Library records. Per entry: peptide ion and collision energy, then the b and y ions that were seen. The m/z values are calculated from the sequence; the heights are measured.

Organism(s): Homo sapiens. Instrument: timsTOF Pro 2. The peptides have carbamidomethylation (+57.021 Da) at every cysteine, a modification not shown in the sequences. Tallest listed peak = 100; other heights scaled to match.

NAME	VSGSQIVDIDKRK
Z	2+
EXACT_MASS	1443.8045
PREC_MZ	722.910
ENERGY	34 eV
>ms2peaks
303.214:74 = y_2
431.309:94 = y_3
459.220:90 = b_5
546.336:51 = y_4
572.304:56 = b_6
659.420:29 = y_5
671.372:82 = b_7
774.447:100 = y_6
786.399:27 = b_8
873.515:81 = y_7
899.483:26 = b_9
986.599:53 = y_8
1014.510:26 = b_10
1142.605:53 = b_11
1258.711:86 = y_11
1298.706:42 = b_12
1345.743:12 = y_12
//

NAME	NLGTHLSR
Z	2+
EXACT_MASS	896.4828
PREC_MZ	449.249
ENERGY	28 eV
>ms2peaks
228.134:9 = b_2
262.151:11 = y_2
375.235:11 = y_3
512.294:25 = y_4
523.262:5 = b_5
613.342:19 = y_5
636.346:6 = b_6
670.363:100 = y_6
723.378:8 = b_7
783.447:24 = y_7
//

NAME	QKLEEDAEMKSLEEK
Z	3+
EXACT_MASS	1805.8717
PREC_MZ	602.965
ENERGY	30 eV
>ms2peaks
257.161:17 = b_2
276.155:33 = y_2
367.208:23 = y_6++
370.245:24 = b_3
372.182:28 = b_6++
405.198:25 = y_3
432.728:35 = y_7++
472.222:23 = b_8++
497.250:36 = y_8++
518.282:9 = y_4
532.768:77 = y_9++
590.282:17 = y_10++
605.314:35 = y_5
628.330:16 = b_5
654.803:18 = y_11++
701.848:30 = b_12++
719.324:54 = y_12++
733.409:22 = y_6
743.357:21 = b_6
766.369:23 = b_13++
775.866:100 = y_13++
814.394:14 = b_7
830.890:14 = b_14++
839.914:30 = y_14++
864.450:28 = y_7
943.437:11 = b_8
993.492:23 = y_8
1064.529:15 = y_9
1074.477:9 = b_9
1179.556:12 = y_10
1308.599:8 = y_11
//

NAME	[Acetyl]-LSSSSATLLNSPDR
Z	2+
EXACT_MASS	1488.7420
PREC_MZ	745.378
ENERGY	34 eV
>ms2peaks
504.230:100 = b_5
588.274:62 = y_5
701.358:28 = y_6
789.399:65 = b_8
902.483:90 = b_9
1103.558:20 = b_11
//

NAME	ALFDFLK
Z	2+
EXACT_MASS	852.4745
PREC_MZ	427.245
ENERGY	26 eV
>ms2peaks
260.197:24 = y_2
407.265:32 = y_3
522.292:46 = y_4
669.361:100 = y_5
707.376:9 = b_6
782.445:20 = y_6
//

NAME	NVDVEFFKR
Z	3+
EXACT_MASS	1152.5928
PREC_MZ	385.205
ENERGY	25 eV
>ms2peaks
299.179:12 = y_4++
303.214:15 = y_2
329.146:19 = b_3
363.700:18 = y_5++
413.235:16 = y_6++
428.214:9 = b_4
450.282:31 = y_3
470.748:25 = y_7++
520.282:13 = y_8++
597.351:50 = y_4
704.325:10 = b_6
726.393:100 = y_5
825.462:19 = y_6
940.489:8 = y_7
//

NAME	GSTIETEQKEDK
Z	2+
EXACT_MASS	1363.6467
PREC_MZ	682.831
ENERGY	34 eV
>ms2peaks
262.140:58 = y_2
359.193:9 = b_4
391.182:52 = y_3
488.235:19 = b_5
519.277:100 = y_4
589.283:58 = b_6
647.336:40 = y_5
718.325:42 = b_7
776.378:29 = y_6
877.426:52 = y_7
1006.469:68 = y_8
1103.521:31 = b_10
1119.553:49 = y_9
1218.548:22 = b_11
//

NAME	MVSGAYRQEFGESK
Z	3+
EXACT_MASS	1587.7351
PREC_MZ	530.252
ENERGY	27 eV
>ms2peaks
234.145:25 = y_2
318.148:17 = b_3
375.170:15 = b_4
420.209:13 = y_4
567.277:14 = y_5
607.794:37 = y_10++
609.270:22 = b_6
636.304:18 = y_11++
679.820:100 = y_12++
729.355:63 = y_13++
824.378:17 = y_7
1214.580:3 = y_10
//

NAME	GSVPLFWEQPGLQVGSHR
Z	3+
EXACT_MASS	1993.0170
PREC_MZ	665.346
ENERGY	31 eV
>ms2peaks
312.178:25 = y_2
454.266:15 = b_5
456.231:53 = y_4
475.762:90 = y_9++
539.791:60 = y_10++
555.300:29 = y_5
604.313:52 = y_11++
683.358:70 = y_6
697.352:78 = y_12++
770.886:39 = y_13++
787.414:29 = b_7
796.442:52 = y_7
827.428:64 = y_14++
853.464:55 = y_8
875.955:100 = y_15++
910.460:29 = b_17++
916.456:14 = b_8
950.517:56 = y_9
1044.515:18 = b_9
1078.575:20 = y_10
1141.568:24 = b_10
1207.618:22 = y_11
1393.697:12 = y_12
//

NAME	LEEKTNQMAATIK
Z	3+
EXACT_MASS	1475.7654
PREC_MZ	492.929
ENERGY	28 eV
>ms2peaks
243.134:39 = b_2
260.197:37 = y_2
358.185:55 = b_6++
361.245:51 = y_3
372.177:22 = b_3
432.282:34 = y_4
503.319:41 = y_5
523.253:40 = b_9++
553.305:75 = y_10++
558.771:45 = b_10++
601.319:32 = b_5
617.827:91 = y_11++
634.359:39 = y_6
682.348:100 = y_12++
715.362:41 = b_6
762.418:41 = y_7
843.421:45 = b_7
876.461:12 = y_8
974.461:29 = b_8
977.508:49 = y_9
1105.603:22 = y_10
1116.535:17 = b_10
1217.583:24 = b_11
//

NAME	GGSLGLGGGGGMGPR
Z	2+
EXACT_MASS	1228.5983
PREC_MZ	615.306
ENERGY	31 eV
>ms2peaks
272.172:8 = y_2
315.166:9 = b_4
329.193:13 = y_3
372.188:8 = b_5
460.234:10 = y_4
485.272:12 = b_6
517.255:6 = y_5
542.293:13 = b_7
574.277:11 = y_6
599.315:2 = b_8
631.298:8 = y_7
688.320:32 = y_8
745.341:100 = y_9
770.379:6 = b_11
858.425:35 = y_10
901.420:11 = b_12
915.447:30 = y_11
1028.531:9 = y_12
1055.494:8 = b_14
1115.563:2 = y_13
1172.584:8 = y_14
//